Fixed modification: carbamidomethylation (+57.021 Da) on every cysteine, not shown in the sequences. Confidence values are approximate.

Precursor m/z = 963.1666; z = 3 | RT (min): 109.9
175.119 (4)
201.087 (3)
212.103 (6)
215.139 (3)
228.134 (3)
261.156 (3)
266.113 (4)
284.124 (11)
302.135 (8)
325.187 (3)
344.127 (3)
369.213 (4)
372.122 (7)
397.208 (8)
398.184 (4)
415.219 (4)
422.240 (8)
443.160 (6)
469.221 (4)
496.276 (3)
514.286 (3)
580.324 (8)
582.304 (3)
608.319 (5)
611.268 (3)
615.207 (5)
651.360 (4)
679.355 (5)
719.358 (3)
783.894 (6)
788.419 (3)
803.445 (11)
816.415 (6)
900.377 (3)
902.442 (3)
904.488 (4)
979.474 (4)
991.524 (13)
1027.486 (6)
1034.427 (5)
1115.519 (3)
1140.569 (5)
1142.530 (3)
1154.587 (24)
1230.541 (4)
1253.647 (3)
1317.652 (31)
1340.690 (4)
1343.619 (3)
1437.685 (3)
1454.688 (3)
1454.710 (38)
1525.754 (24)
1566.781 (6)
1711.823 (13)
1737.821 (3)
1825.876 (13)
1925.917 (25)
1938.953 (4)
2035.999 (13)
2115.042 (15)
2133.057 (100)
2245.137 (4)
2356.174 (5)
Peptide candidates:
* EATLVQLPPLNWAHYYSTPTSMLVR: 0.99
Modifications: none; Elemental formula: C133H203N33O37S; Calculated mass: 2886.4738 Da; Error: +1.4 ppm; Backbone bonds with an ion: 17 of 24; Protein match: Alpha-carbonic anhydrase domain-containing protein (g.42336, A0A1B6GVU7); Observed mass: 2886.478 Da
Peak identities: y18 = 2133.057 | y12 = 1454.710 | y11 = 1317.652 | y13 = 1525.754 | y10 = 1154.587 | y18-H2O = 2115.042 | y17 = 2035.999 | y14 = 1711.823 | y9 = 991.524 | y15 = 1825.876 | y7 = 803.445 | b3-H2O = 284.124 | b4-H2O = 397.208 | b3 = 302.135 | int PPLN = 422.240 | int PPLNWA = 679.355 | y20-H2O = 2356.174 | int PPLNW = 608.319 | y1 = 175.119 | b4 = 415.219 | y8 = 904.488 | y16 = 1938.953 | int PLNWA = 582.304 | int PLN = 325.187 | b5-H2O = 496.276 | int VQ = 228.134 | b5 = 514.286 | y12-NH3 = 1437.685 | int TL = 215.139 | int PLNWAH = 719.358 | b2 = 201.087

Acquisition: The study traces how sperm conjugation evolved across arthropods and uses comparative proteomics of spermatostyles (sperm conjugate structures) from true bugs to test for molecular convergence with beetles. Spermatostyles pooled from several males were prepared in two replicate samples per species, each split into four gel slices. Experimental condition: organism: Cuerna striata; material: spermatostyles (pooled from several males); extract: SDS-PAGE gel slice, in-gel tryptic digest; fraction: gel slice 2. Digested with trypsin. These spectra were measured on Orbitrap Fusion Lumos.